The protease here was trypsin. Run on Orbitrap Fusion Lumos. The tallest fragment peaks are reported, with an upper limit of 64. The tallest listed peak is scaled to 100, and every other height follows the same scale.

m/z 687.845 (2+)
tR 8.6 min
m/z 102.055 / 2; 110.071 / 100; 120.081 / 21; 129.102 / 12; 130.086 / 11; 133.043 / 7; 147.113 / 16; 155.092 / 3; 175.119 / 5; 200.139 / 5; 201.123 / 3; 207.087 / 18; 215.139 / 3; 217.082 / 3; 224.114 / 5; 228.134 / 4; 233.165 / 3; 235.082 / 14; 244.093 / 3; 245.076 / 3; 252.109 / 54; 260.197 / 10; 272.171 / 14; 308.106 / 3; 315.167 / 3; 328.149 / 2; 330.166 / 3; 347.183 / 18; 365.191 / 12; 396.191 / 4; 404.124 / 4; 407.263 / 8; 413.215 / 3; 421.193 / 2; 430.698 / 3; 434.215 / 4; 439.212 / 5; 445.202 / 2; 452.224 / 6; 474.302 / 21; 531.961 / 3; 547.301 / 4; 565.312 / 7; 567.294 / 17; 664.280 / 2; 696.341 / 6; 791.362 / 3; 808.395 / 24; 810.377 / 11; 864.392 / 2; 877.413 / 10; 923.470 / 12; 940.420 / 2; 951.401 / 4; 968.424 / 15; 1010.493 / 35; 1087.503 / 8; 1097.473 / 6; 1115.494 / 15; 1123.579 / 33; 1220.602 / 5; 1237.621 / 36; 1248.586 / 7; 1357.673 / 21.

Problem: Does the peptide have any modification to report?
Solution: Yes, modified as follows: carbamidomethylation on C8.

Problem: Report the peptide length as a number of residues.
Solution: Residues: 11.

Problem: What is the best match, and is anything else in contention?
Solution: HNLSLNEC(+57.02)FIK (prob. 0.99)

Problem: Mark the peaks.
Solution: 102.06 imm(E), 110.07 imm(H), 120.08 imm(F), 129.10 y1-H2O, 130.09 y1-NH3, 133.04 imm(C(cam)), 147.11 y1, 200.14 int NL-CO, 201.12 int LS, 224.11 a2, 228.13 int NL, 235.08 b2-NH3, 244.09 int NE, 252.11 b2, 260.20 y2, 308.11 int C(+57.02)F, 315.17 int NLS, 347.18 b3-H2O, 365.19 b3, 396.19 b7-NH3^2, 404.12 int NEC(+57.02), 407.26 y3, 421.19 int C(+57.02)FI, 434.22 b4-H2O, 452.22 b4, 547.30 b5-H2O, 565.31 b5, 567.29 y4, 696.34 y5, 791.36 b7-NH3, 808.40 b7, 810.38 y6, 923.47 y7, 951.40 b8-NH3, 968.42 b8, 1010.49 y8, 1087.50 a9, 1097.47 b9-H2O, 1115.49 b9, 1123.58 y9, 1220.60 y10-NH3, 1237.62 y10

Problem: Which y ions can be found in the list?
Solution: y1, y2, y3, y4, y5, y6, y7, y8, y9 and y10.

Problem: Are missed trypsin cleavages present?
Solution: None.